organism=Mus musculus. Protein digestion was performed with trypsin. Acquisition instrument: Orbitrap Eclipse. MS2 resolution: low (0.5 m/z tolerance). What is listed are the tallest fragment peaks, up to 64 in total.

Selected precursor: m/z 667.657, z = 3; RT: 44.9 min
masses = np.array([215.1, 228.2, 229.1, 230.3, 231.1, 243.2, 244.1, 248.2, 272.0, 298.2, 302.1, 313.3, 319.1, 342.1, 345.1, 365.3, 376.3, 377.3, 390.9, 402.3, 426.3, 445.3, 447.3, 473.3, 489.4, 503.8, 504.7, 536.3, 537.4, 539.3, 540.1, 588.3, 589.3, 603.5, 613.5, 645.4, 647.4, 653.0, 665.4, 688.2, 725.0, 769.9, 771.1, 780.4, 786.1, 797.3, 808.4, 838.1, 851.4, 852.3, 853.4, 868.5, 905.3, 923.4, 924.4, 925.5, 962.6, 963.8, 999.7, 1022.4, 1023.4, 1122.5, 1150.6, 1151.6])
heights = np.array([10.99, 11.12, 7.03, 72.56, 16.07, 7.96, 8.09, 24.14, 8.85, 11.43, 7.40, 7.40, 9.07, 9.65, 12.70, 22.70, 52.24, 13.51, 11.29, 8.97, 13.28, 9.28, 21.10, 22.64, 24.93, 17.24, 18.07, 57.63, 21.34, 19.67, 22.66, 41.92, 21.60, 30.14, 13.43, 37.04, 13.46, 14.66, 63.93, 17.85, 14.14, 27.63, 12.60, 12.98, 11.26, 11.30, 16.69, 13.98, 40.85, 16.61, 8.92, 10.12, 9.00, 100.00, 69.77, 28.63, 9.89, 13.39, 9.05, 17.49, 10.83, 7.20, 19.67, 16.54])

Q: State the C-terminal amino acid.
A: Lysine (K).

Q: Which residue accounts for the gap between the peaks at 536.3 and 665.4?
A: Gap of 129.1 observed, consistent with residue mass 129.0 for glutamate (E).

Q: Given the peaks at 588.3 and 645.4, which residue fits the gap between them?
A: The gap comes to 57.1. The residue that fits is glycine (G), residue mass 57.0.

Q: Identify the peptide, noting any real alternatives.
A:
1. [+229.1629]-GWDGYDVQWEC[+57.0215]K[+229.1629] | almost certain

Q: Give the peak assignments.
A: 376.3 -> y_1, 377.3 -> y_1 13C, 426.3 -> y_4^2+, 445.3 -> a_2, 473.3 -> b_2, 536.3 -> y_2, 537.4 -> y_2 13C, 540.1 -> y_6^2+, 588.3 -> b_3, 589.3 -> b_3 13C, 645.4 -> b_4, 647.4 -> y_3-H2O, 665.4 -> y_3, 780.4 -> a_5, 808.4 -> b_5, 851.4 -> y_4, 852.3 -> y_4 13C, 923.4 -> b_6, 924.4 -> b_6 13C, 1022.4 -> b_7, 1023.4 -> b_7 13C, 1122.5 -> a_8, 1150.6 -> b_8, 1151.6 -> b_8 13C

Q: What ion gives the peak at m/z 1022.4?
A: mz=1022.4; ion=b_7; description=the first 7 residues (GWDGYDV), charge 1+

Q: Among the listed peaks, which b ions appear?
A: b2, b3, b4, b5, b6, b7 and b8.

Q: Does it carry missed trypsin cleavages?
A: No site was missed.